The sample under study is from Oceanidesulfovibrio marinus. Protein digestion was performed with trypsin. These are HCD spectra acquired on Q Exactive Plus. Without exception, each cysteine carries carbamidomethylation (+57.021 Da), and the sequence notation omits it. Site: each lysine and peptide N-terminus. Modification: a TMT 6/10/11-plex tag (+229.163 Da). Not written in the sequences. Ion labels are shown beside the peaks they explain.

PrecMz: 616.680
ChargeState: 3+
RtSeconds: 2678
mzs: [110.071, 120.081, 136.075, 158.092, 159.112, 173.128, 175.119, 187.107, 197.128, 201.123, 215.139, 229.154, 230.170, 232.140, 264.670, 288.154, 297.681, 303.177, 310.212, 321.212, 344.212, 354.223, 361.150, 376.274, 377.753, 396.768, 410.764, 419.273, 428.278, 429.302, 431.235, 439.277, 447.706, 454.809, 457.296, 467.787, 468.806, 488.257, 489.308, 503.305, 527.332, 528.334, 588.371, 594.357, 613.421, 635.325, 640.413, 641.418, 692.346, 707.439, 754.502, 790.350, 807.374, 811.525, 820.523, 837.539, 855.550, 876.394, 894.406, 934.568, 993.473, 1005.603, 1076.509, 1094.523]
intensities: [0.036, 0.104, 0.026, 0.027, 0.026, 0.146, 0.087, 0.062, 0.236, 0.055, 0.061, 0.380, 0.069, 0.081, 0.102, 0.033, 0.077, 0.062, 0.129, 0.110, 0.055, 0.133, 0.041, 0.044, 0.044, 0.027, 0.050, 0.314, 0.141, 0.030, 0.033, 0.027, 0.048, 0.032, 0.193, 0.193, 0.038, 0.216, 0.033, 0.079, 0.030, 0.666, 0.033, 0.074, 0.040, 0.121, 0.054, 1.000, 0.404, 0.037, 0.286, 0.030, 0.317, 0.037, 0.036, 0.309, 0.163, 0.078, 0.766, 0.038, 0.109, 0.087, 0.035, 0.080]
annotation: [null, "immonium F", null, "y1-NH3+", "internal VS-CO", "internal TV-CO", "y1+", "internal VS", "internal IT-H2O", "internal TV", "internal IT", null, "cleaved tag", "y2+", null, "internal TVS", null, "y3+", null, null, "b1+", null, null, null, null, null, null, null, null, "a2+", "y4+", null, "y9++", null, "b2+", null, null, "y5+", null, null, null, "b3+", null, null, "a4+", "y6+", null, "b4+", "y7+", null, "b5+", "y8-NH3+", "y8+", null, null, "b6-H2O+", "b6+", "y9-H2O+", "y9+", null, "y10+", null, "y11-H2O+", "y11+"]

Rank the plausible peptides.
NIAIITVSN(+0.98)GFGQAGR
Estimated confidence: high

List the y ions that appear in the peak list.
y1, y2, y3, y4, y5, y6, y7, y8, y9, y10 and y11.